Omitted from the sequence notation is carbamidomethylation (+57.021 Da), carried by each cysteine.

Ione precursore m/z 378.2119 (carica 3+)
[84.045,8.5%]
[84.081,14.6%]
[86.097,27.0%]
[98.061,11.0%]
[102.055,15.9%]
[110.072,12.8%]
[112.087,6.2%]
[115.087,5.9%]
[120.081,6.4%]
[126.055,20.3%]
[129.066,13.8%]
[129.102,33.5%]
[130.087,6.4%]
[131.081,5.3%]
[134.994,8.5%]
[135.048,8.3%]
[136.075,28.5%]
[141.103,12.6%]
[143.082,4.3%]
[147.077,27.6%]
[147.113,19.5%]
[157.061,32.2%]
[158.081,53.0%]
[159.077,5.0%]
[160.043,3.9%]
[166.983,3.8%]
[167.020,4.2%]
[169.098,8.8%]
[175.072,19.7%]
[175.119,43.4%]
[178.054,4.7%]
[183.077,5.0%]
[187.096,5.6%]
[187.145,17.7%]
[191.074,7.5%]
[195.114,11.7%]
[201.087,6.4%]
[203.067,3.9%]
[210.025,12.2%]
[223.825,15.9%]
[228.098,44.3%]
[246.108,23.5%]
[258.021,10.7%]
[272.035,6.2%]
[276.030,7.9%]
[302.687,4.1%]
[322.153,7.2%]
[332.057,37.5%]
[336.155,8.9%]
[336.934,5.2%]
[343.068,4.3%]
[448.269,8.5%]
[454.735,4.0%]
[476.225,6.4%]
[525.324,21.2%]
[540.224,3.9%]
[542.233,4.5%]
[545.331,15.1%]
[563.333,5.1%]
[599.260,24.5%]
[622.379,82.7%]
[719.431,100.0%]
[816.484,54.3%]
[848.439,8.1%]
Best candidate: SSAAPPPPPRR - 99%
Mods: none
Precursor error: -0.9 ppm
Share of listed intensity explained: 49%
Bond coverage: 7 of 10
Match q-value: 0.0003
Protein match: Actin-binding protein (ABP1, P15891)
What each peak is: {"719.431": "y6", "622.379": "y5", "816.484": "y7", "228.098": "b3-H2O", "175.119": "y1", "157.061": "b2-H2O", "147.077": "a2", "246.108": "b3", "525.324": "y4", "175.072": "b2", "141.103": "int. AP-CO", "195.114": "int. PP", "169.098": "int. AP", "448.269": "int. PPPR", "112.087": "imm. R-NH3", "115.087": "int. AA-CO", "131.081": "int. SA-CO", "159.077": "int. SA", "143.082": "int. AA"}

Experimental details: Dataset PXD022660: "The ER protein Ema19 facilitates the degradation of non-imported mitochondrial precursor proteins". The study covers Chlamydomonas reinhardtii and Saccharomyces cerevisiae. Experimental condition: material: cell lysate; medium: full medium with 2% glucose; extract: GFP-Trap co-immunoprecipitation, on-bead tryptic digest. Digested with trypsin. Note that the instrument was Q Exactive HF. The peak lists were processed by MaxQuant, which moves fragments of known charge to their 1+ m/z.